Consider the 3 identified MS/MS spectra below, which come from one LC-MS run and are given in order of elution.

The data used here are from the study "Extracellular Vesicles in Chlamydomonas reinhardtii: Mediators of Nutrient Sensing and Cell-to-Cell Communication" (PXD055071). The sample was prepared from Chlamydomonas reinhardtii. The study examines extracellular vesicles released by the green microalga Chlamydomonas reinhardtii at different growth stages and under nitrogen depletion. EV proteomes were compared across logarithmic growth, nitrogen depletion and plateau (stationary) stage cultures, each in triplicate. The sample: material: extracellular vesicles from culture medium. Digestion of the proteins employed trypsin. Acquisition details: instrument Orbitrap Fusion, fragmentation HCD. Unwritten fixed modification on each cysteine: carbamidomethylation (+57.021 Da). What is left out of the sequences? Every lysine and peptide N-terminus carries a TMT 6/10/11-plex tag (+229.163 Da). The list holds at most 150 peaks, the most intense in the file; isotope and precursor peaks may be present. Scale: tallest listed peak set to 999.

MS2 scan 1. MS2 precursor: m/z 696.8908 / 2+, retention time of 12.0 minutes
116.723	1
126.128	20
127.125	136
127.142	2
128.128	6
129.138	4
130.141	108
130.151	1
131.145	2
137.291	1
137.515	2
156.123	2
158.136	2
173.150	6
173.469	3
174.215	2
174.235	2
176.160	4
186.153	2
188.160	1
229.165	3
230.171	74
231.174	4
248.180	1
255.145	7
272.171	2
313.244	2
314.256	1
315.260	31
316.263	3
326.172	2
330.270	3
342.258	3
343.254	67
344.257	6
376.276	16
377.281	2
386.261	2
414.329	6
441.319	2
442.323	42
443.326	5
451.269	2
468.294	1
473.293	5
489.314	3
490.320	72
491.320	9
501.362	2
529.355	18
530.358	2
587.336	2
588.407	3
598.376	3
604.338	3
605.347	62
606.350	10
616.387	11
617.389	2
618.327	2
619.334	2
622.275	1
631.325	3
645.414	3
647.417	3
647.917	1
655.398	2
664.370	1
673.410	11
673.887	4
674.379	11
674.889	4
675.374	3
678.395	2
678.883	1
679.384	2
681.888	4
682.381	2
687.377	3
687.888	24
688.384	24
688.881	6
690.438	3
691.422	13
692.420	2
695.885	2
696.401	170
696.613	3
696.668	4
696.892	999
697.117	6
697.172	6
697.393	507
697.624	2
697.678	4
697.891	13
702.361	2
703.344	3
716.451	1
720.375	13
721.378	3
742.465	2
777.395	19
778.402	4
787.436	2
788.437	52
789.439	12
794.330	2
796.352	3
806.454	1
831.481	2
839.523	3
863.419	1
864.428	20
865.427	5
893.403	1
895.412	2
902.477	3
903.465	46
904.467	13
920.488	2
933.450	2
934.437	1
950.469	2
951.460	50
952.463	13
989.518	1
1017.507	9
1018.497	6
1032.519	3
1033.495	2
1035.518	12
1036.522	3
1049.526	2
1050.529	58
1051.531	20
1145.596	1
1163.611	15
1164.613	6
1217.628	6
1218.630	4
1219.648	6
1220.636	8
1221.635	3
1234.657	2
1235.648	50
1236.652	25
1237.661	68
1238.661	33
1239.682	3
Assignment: IVSSGN(deam)DNK
Confidence: near certain, 99%
Fragment ions: 376.276 [y1 +K], 490.320 [y2 +N], 605.347 [y3 +D], 720.375 [y4 +N(deam)], 777.395 [y5 +G], 864.428 [y6 +S], 951.460 [y7 +S], 1050.529 [y8 +V], 343.254 [b1 +I], 442.323 [b2 +V], 529.355 [b3 +S], 616.387 [b4 +S], 673.410 [b5 +G], 788.437 [b6 +N(deam)], 903.465 [b7 +D], 1017.507 [b8 +N], 473.293 [y2-NH3], 587.336 [y3-H2O], 702.361 [y4-H2O], 703.344 [y4-NH3], 933.450 [y7-H2O], 934.437 [y7-NH3], 1032.519 [y8-H2O], 1033.495 [y8-NH3], 598.376 [b4-H2O], 655.398 [b5-H2O], 315.260 [a1], 414.329 [a2], 501.362 [a3], 645.414 [a5], 989.518 [a8], 687.888 [parent-H2O 2+], 696.892 [parent 2+], 230.171 [tag ion], 126.128 [tag reporter], 127.125 [tag reporter], 128.128 [tag reporter], 129.138 [tag reporter], 130.141 [tag reporter], 131.145 [tag reporter], 231.174 [tag ion isotope], 316.263 [a1 isotope], 344.257 [b1 isotope], 377.281 [y1 isotope], 443.326 [b2 isotope], 491.320 [y2 isotope], 530.358 [b3 isotope], 606.350 [y3 isotope], 617.389 [b4 isotope], 688.384 [parent-H2O 2+ isotope], 688.881 [parent-H2O 2+ 2nd isotope], 697.393 [parent 2+ isotope], 697.891 [parent 2+ 2nd isotope], 721.378 [y4 isotope], 778.402 [y5 isotope], 789.439 [b6 isotope], 865.427 [y6 isotope], 904.467 [b7 isotope], 952.463 [y7 isotope], 1051.531 [y8 isotope]

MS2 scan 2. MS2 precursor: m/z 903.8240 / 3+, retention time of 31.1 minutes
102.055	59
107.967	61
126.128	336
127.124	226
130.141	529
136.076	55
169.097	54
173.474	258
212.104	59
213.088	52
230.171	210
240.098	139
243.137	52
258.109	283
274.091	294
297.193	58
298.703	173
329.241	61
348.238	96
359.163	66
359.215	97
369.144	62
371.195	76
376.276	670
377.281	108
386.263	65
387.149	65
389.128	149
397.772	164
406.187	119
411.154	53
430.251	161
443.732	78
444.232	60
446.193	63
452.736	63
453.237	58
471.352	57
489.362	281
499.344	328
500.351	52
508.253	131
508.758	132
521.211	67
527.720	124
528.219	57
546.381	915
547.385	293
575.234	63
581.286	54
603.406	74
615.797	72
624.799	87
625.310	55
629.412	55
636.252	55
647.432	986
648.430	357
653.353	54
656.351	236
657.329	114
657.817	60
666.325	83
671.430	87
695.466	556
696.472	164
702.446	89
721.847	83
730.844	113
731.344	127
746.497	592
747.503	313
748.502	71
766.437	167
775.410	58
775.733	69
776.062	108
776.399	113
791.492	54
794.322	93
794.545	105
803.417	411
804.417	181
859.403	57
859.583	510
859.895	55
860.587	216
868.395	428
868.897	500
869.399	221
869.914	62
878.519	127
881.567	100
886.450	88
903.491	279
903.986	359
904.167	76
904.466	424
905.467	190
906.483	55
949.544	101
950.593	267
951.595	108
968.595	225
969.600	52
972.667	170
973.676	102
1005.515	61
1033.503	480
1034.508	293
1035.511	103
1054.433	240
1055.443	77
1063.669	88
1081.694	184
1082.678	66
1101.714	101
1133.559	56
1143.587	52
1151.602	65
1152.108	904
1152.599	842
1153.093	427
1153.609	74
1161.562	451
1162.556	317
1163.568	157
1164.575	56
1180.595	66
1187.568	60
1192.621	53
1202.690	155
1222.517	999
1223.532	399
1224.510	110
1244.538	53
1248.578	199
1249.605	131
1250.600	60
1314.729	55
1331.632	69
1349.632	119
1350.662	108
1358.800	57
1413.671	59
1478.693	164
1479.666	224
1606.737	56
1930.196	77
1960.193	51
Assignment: EAPEFTEQSTEQEILVTGIK with an M+2 precursor
Confidence: near certain, 99%
Fragment ions: 376.276 [y1 +K], 489.362 [y2 +I], 546.381 [y3 +G], 647.432 [y4 +T], 746.497 [y5 +V], 859.583 [y6 +L], 972.667 [y7 +I], 1101.714 [y8 +E], 1358.800 [y10 +EQ], 359.215 [b1 +E], 430.251 [b2 +A], 656.351 [b4 +PE], 803.417 [b5 +F], 1033.503 [b7 +TE], 1161.562 [b8 +Q], 1248.578 [b9 +S], 1349.632 [b10 +T], 1478.693 [b11 +E], 1606.737 [b12 +Q], 471.352 [y2-H2O], 629.412 [y4-H2O], 886.450 [b6-H2O], 1331.632 [b10-H2O], 1005.515 [a7], 371.195 [internal QEI], 387.149 [internal EQE], 102.055 [E immonium], 230.171 [tag ion], 126.128 [tag reporter], 127.124 [tag reporter], 130.141 [tag reporter], 377.281 [y1 isotope], 547.385 [y3 isotope], 648.430 [y4 isotope], 747.503 [y5 isotope], 748.502 [y5 2nd isotope], 804.417 [b5 isotope], 860.587 [y6 isotope], 973.676 [y7 isotope], 1034.508 [b7 isotope], 1035.511 [b7 2nd isotope], 1162.556 [b8 isotope], 1163.568 [b8 2nd isotope], 1164.575 [b8 3rd isotope]

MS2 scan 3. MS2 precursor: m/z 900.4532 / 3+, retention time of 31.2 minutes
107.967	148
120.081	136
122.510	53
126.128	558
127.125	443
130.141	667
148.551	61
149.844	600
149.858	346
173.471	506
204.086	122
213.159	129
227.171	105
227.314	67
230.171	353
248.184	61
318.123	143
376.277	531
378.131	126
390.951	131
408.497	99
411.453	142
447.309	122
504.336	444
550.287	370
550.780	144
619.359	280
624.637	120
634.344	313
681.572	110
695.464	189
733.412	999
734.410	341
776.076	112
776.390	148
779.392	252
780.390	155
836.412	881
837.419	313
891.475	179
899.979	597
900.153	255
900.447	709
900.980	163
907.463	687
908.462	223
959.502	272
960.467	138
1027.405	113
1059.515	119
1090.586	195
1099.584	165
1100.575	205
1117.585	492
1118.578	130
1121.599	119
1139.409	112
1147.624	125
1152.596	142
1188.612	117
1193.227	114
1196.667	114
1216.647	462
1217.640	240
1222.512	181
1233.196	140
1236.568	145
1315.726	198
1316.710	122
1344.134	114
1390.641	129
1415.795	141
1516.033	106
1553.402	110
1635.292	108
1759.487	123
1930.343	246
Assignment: FQEVPETGVVFDDVAGCDGAK with an M+1 precursor
Confidence: near certain, 99%
Fragment ions: 376.277 [y1 +K], 447.309 [y2 +A], 504.336 [y3 +G], 619.359 [y4 +D], 779.392 [y5 +C], 836.412 [y6 +G], 907.463 [y7 +A], 1236.568 [y10 +DDV], 634.344 [b3 +FQE], 733.412 [b4 +V], 959.502 [b6 +PE], 1117.585 [b8 +TG], 1216.647 [b9 +V], 1315.726 [b10 +V], 1099.584 [b8-H2O], 378.131 [internal FDD], 120.081 [F immonium], 230.171 [tag ion], 126.128 [tag reporter], 127.125 [tag reporter], 130.141 [tag reporter], 734.410 [b4 isotope], 780.390 [y5 isotope], 837.419 [y6 isotope], 908.462 [y7 isotope], 1217.640 [b9 isotope]